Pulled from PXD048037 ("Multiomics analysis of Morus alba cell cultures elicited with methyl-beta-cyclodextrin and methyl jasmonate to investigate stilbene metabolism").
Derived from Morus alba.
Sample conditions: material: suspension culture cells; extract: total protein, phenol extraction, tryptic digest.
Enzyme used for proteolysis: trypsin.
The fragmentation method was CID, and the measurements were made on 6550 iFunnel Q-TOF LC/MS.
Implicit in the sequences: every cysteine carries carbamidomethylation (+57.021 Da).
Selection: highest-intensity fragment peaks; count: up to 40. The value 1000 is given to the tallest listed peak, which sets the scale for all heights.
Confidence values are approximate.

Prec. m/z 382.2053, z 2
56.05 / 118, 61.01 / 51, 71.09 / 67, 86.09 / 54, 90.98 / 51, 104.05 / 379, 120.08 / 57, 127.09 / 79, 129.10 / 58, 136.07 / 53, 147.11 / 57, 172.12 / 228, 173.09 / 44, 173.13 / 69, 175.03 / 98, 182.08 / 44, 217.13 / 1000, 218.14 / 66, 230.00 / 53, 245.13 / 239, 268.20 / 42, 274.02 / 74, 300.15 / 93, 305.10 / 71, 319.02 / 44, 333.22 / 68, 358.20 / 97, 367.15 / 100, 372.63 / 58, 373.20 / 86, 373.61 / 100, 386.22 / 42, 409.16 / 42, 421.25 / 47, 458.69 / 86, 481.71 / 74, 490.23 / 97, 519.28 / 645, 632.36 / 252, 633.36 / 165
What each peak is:
m/z 333.22: y3
m/z 519.28: y5
m/z 632.36: y6
m/z 245.13: b2
m/z 129.10: y1-H2O
m/z 217.13: a2
m/z 373.20: precursor-H2O++
m/z 86.09: immonium L/I
m/z 104.05: immonium M
Hits:
#1 MIADVSK | 80%